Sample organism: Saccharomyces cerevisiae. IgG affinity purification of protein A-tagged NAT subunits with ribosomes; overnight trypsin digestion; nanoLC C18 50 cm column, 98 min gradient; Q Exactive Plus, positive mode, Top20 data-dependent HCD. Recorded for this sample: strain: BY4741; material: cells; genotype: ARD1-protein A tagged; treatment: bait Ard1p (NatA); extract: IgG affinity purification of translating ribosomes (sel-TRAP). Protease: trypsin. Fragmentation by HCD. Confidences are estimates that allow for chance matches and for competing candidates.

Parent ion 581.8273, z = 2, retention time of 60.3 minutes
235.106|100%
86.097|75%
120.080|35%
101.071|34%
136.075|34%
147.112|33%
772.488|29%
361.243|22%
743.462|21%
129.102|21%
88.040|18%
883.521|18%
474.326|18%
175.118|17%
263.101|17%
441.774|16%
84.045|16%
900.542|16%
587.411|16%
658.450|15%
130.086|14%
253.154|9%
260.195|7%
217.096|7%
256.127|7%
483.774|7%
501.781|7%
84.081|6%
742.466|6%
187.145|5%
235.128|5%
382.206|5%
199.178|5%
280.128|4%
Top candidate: DFQNALLTIK, 0.99
Chemical formula: C53H87N13O16
Monoisotopic mass: 1161.6394 Da
Precursor mass error: +0.6 ppm
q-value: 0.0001
Residues whose order the peaks leave open: D1-F2
Ions assigned: imm. Q-NH3 = 84.045; imm. K-NH3 = 84.081; imm. L/I = 86.097; a1 = 88.040; imm. Q = 101.071; imm. F = 120.080; y1-H2O = 129.102; y1-NH3 = 130.086; y1 = 147.112; a2 = 235.106; y2 = 260.195; b2 = 263.101; y3 = 361.243; y8-H2O^2+ = 441.774; y4 = 474.326; y5 = 587.411; y6 = 658.450; y7 = 772.488; y8-NH3 = 883.521; y8 = 900.542